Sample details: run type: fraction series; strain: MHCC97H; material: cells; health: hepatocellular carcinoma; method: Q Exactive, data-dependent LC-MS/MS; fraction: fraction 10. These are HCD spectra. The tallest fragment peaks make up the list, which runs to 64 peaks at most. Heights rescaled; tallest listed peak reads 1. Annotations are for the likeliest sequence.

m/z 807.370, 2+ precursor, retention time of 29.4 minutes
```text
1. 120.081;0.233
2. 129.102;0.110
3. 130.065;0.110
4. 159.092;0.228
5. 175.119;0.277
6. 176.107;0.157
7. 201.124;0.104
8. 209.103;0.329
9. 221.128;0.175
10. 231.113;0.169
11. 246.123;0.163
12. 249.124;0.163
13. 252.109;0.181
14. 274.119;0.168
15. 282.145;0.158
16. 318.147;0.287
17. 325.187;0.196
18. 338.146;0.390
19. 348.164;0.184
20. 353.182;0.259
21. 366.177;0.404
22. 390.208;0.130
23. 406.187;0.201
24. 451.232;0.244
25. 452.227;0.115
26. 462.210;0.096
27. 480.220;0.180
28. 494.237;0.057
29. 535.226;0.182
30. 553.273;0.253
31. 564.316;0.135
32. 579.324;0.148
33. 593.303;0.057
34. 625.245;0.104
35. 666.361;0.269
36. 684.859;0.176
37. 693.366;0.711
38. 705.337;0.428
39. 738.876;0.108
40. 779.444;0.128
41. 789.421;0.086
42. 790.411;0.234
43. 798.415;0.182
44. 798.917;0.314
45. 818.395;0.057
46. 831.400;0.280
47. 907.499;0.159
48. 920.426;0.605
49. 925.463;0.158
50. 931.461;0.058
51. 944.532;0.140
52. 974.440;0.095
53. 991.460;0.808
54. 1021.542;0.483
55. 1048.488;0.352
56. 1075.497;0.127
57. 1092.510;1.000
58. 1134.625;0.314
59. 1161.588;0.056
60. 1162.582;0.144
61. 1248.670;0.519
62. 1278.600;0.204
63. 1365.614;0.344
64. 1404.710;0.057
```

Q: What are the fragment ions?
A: 120.081 -> Imm-F, 159.092 -> Imm-W, 175.119 -> y1, 221.128 -> a2, 231.113 -> b2-H2O, 249.124 -> b2, 318.147 -> b3-H2O, 406.187 -> y3, 535.226 -> y4, 705.337 -> y6, 920.426 -> y8, 974.440 -> y9-NH3, 991.460 -> y9, 1092.510 -> y10, 1278.600 -> y11, 1365.614 -> y12

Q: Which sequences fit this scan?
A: FTSWTANTGIEAC[+57.0215]R
Match probability: 99%

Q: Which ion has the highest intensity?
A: At m/z 1092.510: y10, corresponding to the last 10 residues (TANTGIEACR), charge 1+.

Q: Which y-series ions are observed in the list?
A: y1, y3, y4, y6, y8, y9, y10, y11 and y12.